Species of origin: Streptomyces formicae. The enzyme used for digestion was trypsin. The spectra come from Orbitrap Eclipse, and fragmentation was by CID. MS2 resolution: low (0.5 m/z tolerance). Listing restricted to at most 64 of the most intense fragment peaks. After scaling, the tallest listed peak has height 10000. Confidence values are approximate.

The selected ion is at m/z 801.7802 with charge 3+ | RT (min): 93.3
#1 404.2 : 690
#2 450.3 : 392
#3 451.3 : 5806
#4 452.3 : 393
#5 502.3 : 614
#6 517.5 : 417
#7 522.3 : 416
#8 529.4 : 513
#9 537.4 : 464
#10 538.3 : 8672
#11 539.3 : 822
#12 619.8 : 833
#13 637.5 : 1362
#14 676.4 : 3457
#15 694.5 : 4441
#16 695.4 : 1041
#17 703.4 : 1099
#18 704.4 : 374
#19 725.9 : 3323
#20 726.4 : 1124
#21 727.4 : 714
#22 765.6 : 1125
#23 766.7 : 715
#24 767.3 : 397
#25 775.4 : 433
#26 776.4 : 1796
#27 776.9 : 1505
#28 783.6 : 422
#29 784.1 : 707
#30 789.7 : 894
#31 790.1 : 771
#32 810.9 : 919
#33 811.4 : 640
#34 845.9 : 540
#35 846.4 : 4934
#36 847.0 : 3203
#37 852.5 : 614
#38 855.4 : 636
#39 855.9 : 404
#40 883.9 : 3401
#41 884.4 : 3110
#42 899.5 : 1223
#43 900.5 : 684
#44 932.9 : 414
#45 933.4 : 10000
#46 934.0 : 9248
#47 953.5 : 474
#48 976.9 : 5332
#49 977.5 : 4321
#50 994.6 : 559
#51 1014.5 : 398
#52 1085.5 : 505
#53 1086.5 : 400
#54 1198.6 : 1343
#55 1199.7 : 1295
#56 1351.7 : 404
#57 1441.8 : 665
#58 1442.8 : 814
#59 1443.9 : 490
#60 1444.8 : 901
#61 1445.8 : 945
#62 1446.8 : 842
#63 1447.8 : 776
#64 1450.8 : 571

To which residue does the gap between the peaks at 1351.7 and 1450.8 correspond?
gap=99.1; residue=valine (V); residue mass=99.1

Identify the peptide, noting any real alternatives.
* [+304.2071]-GFDAVTVDEIVTSAGVSK[+304.2071]	0.99

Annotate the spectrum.
933.4 (b16^2); 538.3 (y2); 451.3 (y1); 976.9 (b17^2); 694.5 (y4); 676.4 (b10^2); 883.9 (b15^2); 725.9 (b11^2); 776.9 (b12^2); 637.5 (y3); 765.6 (y5); 810.9 (b13-H2O^2); 619.8 (b9^2); 539.3 (y2+i); 766.7 (y5+i); 852.5 (y6); 1450.8 (b11); 994.6 (b7); 953.5 (y7); 1351.7 (b10); 452.3 (y1+i)

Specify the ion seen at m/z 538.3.
Assignment for m/z 538.3: y2, i.e. the last 2 residues (SK), charge 1+.

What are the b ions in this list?
b7, b9, b10, b11, b12, b15, b16 and b17.